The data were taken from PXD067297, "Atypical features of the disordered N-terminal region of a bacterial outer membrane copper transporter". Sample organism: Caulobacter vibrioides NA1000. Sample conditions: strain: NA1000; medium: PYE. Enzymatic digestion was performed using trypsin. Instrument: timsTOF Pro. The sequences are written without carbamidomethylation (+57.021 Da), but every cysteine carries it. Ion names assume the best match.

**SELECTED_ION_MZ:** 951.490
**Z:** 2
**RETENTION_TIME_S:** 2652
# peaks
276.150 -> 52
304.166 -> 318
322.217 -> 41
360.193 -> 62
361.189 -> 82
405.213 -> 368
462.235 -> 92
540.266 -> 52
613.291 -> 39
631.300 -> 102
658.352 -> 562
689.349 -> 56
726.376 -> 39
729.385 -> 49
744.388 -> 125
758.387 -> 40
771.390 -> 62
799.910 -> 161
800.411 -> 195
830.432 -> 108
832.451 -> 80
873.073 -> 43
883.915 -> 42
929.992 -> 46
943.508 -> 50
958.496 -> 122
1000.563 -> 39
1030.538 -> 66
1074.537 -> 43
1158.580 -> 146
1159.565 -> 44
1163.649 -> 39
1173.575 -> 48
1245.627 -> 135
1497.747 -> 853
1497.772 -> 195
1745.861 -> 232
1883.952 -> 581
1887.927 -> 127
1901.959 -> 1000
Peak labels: {"b3": 304.17, "b4": 405.21, "y3": 462.24, "int PEIEA": 540.27, "b6-H2O": 613.29, "b6": 631.30, "y5": 658.35, "b7-H2O": 726.38, "y6": 729.39, "b7": 744.39, "y14++": 799.91, "y14++ 13C": 800.41, "y7": 830.43, "y8": 958.50, "y10": 1158.58, "b11": 1173.58, "y13": 1497.75, "y15": 1745.86, "parent": 1901.96}
Likeliest peptide: GVFTPEIEAQTAPVWEK - confident, 99%
PTMs: none
Chemical formula: C88H132N20O27
Monoisotopic mass: 1900.9571 Da
Intensity explained: 71%
Bonds covered: 10 of 16
Protein's organism: Caulobacter vibrioides
Observed mass: 1900.965 Da